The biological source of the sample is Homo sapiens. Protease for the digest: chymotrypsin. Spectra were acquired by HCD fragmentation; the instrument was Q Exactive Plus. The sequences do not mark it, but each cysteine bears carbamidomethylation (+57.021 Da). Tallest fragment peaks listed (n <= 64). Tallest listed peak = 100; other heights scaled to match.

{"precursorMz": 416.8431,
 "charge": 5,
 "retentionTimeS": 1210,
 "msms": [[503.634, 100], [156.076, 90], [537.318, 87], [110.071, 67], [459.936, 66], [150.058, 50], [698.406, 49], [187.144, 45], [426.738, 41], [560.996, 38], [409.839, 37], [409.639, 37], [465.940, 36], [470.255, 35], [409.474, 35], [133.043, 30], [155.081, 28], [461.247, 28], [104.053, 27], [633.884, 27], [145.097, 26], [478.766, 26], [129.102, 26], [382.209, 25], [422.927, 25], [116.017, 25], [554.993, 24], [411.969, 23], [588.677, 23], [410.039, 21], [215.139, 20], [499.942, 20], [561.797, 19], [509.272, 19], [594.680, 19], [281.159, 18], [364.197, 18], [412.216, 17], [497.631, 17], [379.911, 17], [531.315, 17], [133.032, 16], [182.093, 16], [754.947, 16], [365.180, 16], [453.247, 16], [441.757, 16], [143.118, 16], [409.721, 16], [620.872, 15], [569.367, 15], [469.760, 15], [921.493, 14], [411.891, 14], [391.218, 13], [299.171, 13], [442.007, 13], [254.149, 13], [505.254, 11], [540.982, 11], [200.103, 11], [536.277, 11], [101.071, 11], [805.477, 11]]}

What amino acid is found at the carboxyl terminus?
H, histidine.

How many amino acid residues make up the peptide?
Number of residues: 18.

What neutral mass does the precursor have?
Computed: 2079.179 Da. Method: (m/z − 1.00728) × 5.

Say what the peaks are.
101.071 a1
110.071 imm. H
156.076 y1
182.093 b2-H2O
187.144 int(TL-CO)
200.103 b2
215.139 int(TL)
281.159 b3-H2O
299.171 b3
379.911 y9(3+)
382.209 b4-H2O
422.927 y10(3+)
453.247 b5-H2O
465.940 y11(3+)
503.634 y12(3+)
537.318 y13(3+)
560.996 y14(3+)
569.367 y9(2+)
594.680 y15(3+)
633.884 y10(2+)
698.406 y11(2+)
754.947 y12(2+)
805.477 y13(2+)

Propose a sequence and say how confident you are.
QAVTATLEEKRKEKAKIH, firm, 99%

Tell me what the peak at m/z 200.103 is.
The ion b2 gives the peak at m/z 200.103; it corresponds to the first 2 residues (QA), charge 1+.

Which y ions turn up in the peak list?
y1, y9, y10, y11, y12, y13, y14 and y15.